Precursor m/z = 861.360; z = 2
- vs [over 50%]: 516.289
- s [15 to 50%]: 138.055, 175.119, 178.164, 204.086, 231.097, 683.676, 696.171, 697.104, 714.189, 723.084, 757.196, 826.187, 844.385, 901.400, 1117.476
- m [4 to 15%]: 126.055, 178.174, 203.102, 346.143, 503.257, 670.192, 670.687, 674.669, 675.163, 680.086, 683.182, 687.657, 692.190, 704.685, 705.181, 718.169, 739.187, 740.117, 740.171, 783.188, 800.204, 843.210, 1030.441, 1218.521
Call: TEADSTSEGPEDEAQR
Reliability: near certain
Could also be: none
Molecular formula: C66H104N20O34 | Calculated mass: 1720.7024 Da | Explained intensity: 24% | Protein: Inverted formin-2 (Inf2, Q0GNC1) | Position in protein: 1168-1183 | Species: Mus musculus | Neutral mass: 1720.705 Da | Residues whose order the peaks leave open: T1-E2, A3-S5, P10-D12, E13-Q15
Fragment matches: y8 at 901.400, y7 at 844.385, y10 at 1117.476, y1 at 175.119, b2 at 231.097, a2 at 203.102, y11 at 1218.521, y4 at 503.257, y9 at 1030.441

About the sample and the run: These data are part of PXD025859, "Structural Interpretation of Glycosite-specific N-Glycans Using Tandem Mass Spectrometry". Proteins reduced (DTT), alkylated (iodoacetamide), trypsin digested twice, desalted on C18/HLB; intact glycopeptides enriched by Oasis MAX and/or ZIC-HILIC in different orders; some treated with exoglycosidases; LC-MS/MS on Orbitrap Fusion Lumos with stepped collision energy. Conditions of this sample: organism: Mus musculus; material: brain; treatment: untreated; extract: C18 desalting, MAX then HILIC glycopeptide enrichment. enzyme=trypsin. These are HCD spectra acquired on Orbitrap Fusion Lumos.